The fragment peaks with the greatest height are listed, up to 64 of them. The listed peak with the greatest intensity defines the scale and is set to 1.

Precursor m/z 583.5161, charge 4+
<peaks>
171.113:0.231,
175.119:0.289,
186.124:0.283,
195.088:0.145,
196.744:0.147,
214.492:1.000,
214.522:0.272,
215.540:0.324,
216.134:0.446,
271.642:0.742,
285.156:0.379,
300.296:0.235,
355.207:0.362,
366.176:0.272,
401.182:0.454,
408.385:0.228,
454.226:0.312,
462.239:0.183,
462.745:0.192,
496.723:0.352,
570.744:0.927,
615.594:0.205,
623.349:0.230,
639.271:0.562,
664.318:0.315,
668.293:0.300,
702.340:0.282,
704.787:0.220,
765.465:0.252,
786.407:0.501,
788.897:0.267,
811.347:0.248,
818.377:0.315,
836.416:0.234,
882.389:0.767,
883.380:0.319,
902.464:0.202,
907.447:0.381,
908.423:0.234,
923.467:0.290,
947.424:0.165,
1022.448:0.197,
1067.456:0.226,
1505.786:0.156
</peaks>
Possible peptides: {"RRNDSGDHSDHMHYYQGKK": "90%"}
Modifications: none
Chemical formula: C96H143N35O32S
Mass error: -0.3 ppm
Backbone bonds with an ion: 7 of 18
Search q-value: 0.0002
From protein: RNA binding motif protein 6 (Rbm6, S4R1W5)
Residues: 739-757
Protein's organism: Mus musculus
Peaks accounted for:
b(10)²⁺: 570.744
b(4)²⁺: 271.642
b(11)²⁺: 639.271
y(6): 786.407
b(7)²⁺: 401.182
y(7): 923.467
y(5): 623.349
b(12)²⁺: 704.787
y(7)²⁺ 13C: 462.745
y(7)²⁺: 462.239

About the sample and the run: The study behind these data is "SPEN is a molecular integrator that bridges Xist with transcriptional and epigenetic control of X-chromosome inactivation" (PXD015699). The sample is from Mus musculus. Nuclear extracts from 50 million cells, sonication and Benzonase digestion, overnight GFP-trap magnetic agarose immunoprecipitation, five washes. Conditions of this sample: material: nuclear extract; extract: GFP-trap immunoprecipitate. Protease for the digest: trypsin. Acquisition: HCD on Q Exactive HF-X.